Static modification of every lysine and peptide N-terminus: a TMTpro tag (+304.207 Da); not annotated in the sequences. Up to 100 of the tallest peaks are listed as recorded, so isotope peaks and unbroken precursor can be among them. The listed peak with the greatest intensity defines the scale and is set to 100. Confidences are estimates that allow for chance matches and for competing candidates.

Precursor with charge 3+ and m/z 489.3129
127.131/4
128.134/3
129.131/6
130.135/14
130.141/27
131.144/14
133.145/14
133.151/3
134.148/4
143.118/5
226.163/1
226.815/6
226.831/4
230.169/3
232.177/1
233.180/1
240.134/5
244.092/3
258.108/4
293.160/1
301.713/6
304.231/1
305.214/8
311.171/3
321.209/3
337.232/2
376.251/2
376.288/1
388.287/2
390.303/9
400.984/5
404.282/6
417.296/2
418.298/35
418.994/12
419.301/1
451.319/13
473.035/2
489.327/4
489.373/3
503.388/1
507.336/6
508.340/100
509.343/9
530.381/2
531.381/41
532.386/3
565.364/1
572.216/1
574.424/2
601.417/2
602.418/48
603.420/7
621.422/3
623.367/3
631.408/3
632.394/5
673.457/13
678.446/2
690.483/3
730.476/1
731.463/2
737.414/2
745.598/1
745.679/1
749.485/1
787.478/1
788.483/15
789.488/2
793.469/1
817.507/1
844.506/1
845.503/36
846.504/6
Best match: ILAAN[Deamidated]GIGK 0.99
PTMs: deamidation on N5; Molecular formula: C54[13C]14H118N12[15N]4O18; Calculated monoisotopic mass: 1464.9161 Da; Precursor error: +0.5 ppm; Intensity explained: 80%
Ions assigned: 127.131 reporter ion, 128.134 reporter ion, 129.131 reporter ion, 130.135 reporter ion, 130.141 reporter ion, 131.144 reporter ion, 133.145 reporter ion, 133.151 reporter ion, 134.148 reporter ion, 226.163 y1(2+), 244.092 internal AN[Deamidated]G, 258.108 internal AAN[Deamidated], 305.214 whole tag, 390.303 a1, 418.298 b1, 419.301 b1+i, 451.319 y1, 503.388 a2, 508.340 y2, 509.343 y2+i, 531.381 b2, 532.386 b2+i, 574.424 a3, 602.418 b3, 603.420 b3+i, 621.422 y3, 673.457 b4, 678.446 y4, 788.483 b5, 789.488 b5+i, 793.469 y5, 817.507 a6, 845.503 b6, 846.504 b6+i

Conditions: The digest was prepared with trypsin. What were the spectra measured on? Orbitrap Fusion Lumos.